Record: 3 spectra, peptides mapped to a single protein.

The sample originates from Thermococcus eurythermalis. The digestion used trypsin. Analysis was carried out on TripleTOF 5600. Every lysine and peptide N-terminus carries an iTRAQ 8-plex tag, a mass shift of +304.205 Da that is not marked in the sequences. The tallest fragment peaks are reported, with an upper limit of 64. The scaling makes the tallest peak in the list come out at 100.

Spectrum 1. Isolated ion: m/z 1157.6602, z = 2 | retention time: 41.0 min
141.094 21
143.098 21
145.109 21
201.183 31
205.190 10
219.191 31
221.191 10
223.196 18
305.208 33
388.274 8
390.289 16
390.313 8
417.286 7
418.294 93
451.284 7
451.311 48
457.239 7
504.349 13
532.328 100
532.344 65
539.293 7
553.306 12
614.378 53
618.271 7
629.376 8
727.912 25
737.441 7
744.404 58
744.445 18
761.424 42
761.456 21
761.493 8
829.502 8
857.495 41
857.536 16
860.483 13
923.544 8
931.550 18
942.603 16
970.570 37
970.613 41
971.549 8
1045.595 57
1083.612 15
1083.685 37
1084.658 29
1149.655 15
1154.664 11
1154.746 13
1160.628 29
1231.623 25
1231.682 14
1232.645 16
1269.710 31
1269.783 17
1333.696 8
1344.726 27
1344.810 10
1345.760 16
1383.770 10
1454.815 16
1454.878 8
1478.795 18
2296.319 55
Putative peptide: LNPDLIIADNAVFYK - very strong, 99%
Ions assigned: 418.294 -> b1 | 451.311 -> y1 | 504.349 -> a2 | 532.344 -> b2 | 614.378 -> y2 | 744.404 -> b4 | 761.456 -> y3 | 829.502 -> a5 | 857.495 -> b5 | 931.550 -> y5 | 970.570 -> b6 | 1045.595 -> y6 | 1083.685 -> b7 | 1160.628 -> y7 | 1231.682 -> y8 | 1269.710 -> b9 | 1344.726 -> y9 | 1383.770 -> b10 | 1454.815 -> b11

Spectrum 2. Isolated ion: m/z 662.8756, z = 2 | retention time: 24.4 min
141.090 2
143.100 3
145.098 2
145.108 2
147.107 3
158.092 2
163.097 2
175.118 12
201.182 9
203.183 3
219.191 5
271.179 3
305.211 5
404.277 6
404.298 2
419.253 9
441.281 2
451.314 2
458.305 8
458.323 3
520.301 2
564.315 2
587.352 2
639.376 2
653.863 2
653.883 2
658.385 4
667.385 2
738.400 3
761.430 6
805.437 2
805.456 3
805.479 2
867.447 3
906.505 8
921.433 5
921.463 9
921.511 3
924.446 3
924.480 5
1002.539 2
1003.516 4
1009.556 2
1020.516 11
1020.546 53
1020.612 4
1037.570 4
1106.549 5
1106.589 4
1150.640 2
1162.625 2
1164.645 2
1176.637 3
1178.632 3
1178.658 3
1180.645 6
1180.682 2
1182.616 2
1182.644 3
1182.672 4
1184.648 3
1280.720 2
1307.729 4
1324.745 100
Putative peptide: NTFAEGIIR - very strong, 99%
Ions assigned: 158.092 -> y1-NH3 | 175.118 -> y1 | 271.179 -> y2-NH3 | 305.211 -> whole tag | 419.253 -> b1 | 441.281 -> y4-NH3 | 458.305 -> y4 | 520.301 -> b2 | 587.352 -> y5 | 639.376 -> a3 | 653.883 -> precursor-H2O++ | 658.385 -> y6 | 738.400 -> b4 | 805.456 -> y7 | 867.447 -> b5 | 906.505 -> y8 | 924.480 -> b6 | 1009.556 -> a7 | 1020.516 -> b7-NH3 | 1037.570 -> b7 | 1150.640 -> b8 | 1324.745 -> precursor

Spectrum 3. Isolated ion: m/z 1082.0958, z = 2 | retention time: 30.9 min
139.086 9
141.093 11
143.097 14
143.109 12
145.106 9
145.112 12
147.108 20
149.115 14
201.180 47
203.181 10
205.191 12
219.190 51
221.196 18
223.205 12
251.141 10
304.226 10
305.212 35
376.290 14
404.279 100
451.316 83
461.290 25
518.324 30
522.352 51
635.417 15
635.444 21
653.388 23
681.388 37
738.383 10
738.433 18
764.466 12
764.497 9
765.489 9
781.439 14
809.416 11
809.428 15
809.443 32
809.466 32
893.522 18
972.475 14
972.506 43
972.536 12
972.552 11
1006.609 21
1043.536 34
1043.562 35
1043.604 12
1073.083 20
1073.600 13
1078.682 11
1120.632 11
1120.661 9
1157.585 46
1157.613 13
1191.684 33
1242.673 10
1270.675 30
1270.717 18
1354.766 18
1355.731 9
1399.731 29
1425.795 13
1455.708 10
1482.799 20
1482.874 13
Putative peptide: VGGYGAYANLEEIAK - very strong, 99%
Ions assigned: 305.212 -> whole tag | 376.290 -> a1 | 404.279 -> b1 | 451.316 -> y1 | 518.324 -> b3 | 522.352 -> y2 | 635.444 -> y3 | 653.388 -> a4 | 681.388 -> b4 | 764.497 -> y4 | 809.443 -> b6 | 893.522 -> y5 | 972.506 -> b7 | 1006.609 -> y6 | 1043.536 -> b8 | 1073.083 -> precursor-H2O++ | 1073.600 -> precursor-NH3++ | 1120.661 -> y7 | 1157.585 -> b9 | 1191.684 -> y8 | 1242.673 -> a10 | 1270.675 -> b10 | 1354.766 -> y9 | 1399.731 -> b11 | 1425.795 -> y10 | 1482.799 -> y11

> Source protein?
Vitamin B12 transporter (TEU_09860, A0A097QVV5).

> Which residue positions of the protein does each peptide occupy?
VGGYGAYANLEEIAK (401-415), LNPDLIIADNAVFYK (416-430), NTFAEGIIR (513-521).

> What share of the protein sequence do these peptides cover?
Covered residues: 39/630 (6%).